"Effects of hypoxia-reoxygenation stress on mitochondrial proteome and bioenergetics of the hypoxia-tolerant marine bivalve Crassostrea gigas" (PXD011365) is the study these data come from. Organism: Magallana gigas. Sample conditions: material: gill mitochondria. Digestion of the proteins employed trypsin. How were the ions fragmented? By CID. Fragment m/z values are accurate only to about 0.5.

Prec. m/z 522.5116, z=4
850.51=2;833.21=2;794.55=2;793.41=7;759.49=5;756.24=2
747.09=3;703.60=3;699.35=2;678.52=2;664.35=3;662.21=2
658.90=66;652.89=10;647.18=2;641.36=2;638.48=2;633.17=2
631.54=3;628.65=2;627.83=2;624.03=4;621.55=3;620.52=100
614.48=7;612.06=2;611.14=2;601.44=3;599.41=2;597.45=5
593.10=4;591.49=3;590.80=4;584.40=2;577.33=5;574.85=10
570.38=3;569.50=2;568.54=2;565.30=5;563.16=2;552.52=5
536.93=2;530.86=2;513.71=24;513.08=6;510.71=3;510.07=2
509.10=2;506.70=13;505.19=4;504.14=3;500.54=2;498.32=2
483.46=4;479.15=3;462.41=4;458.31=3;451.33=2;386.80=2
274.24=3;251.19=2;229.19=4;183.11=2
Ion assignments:
- y2 +VR, 274.24
- y4 +GM, 462.41
- y5 +D, 577.33
- y6 +S, 664.35
- y14(2+), 759.49
- y14(3+), 506.70
- y17(3+) +GFH, 620.52
- y18(3+) +D, 658.90
- b2 +LD, 229.19
- b5 +GFH, 570.38
- y18-18(3+) or y12(2+), 652.89
Peptide: LDGFHPDEVKVSVSDGMVR, 99%
Precursor mass error: +0.9 ppm | Matched intensity: 55% | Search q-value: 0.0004 | Measured neutral mass: 2086.017 Da